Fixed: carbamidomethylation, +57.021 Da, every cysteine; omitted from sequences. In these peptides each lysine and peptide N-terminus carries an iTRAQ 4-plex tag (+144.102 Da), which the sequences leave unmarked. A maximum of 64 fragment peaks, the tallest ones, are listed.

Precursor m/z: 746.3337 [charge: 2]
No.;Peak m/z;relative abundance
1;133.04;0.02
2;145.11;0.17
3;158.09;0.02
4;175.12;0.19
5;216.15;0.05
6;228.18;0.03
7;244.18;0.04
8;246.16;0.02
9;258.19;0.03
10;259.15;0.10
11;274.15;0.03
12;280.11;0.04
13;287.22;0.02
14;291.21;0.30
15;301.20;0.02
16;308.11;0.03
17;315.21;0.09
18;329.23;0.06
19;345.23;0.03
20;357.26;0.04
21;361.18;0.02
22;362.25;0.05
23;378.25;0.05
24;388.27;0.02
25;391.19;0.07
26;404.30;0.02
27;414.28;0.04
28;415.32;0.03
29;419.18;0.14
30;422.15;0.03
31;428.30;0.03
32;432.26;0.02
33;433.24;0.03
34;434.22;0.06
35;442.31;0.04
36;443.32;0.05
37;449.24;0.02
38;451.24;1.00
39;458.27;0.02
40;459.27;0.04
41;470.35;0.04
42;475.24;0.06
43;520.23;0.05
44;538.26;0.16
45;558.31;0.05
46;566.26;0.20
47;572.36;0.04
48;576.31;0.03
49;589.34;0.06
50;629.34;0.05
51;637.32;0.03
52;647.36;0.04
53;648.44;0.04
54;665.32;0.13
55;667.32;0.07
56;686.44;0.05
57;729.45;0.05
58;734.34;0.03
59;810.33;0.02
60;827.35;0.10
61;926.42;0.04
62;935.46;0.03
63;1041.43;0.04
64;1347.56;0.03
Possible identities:
1) NCFVCTN[+0.9840]CK (0.99)
Mods: deamidation on N7
Theoretical neutral mass: 1490.6560 Da
Mass error: -2.1 ppm
Cleavages seen: 7 of 8
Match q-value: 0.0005
Protein match: Four and a half LIM domains 4 (Fhl4, Q8CDC8)
Species: Mus musculus
Neutral mass: 1490.653 Da
Order taken from the database: T6-N7
Labelled peaks:
133.04	imm C(cam)
145.11	cleaved tag
259.15	b1
280.11	int. CF-CO
291.21	y1
308.11	int. CF
391.19	a2
419.18	b2
433.24	y2-H2O
434.22	y2-NH3
451.24	y2
538.26	a3
566.26	b3
637.32	a4
665.32	b4
667.32	y4
810.33	y5-NH3
827.35	y5
926.42	y6
1041.43	b7

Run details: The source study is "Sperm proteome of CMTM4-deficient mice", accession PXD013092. The biological source of the sample is Mus musculus. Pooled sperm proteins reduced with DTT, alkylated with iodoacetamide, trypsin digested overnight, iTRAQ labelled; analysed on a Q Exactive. Recorded for this sample: material: sperm; itraq mix: Cmtm4 knockout and wild type. Protein digestion was performed with trypsin. Spectrometer: Q Exactive.